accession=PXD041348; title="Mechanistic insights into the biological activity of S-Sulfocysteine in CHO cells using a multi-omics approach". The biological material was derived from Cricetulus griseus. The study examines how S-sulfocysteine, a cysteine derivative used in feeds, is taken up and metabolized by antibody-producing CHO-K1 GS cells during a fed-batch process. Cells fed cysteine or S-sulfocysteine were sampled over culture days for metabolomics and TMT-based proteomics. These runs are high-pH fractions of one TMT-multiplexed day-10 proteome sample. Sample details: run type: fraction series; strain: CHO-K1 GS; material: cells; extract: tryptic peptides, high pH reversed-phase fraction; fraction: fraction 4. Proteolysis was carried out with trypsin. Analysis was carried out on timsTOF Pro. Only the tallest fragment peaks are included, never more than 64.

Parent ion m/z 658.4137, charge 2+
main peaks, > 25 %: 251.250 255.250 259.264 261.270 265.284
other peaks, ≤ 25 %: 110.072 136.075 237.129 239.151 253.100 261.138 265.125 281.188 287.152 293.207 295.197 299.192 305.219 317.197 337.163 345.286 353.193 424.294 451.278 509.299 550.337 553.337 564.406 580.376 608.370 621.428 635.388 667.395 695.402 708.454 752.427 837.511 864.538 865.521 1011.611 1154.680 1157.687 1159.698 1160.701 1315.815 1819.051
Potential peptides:
#1 [+304.2071]-FGVSGLK[+304.2071] 90%
Modifications: a TMTpro tag on the N-terminus and a TMTpro tag on K7; Precursor mass error: -2.1 ppm; Intensity explained: 10%; Measured neutral mass: 1314.813 Da
Assigned peaks:
a1: 424.294
b2: 509.299
y2: 564.406
a3: 580.376
b3: 608.370
y3: 621.428
b4: 695.402
y4: 708.454
b5: 752.427
a6: 837.511
y6: 864.538
b6: 865.521
precursor: 1315.815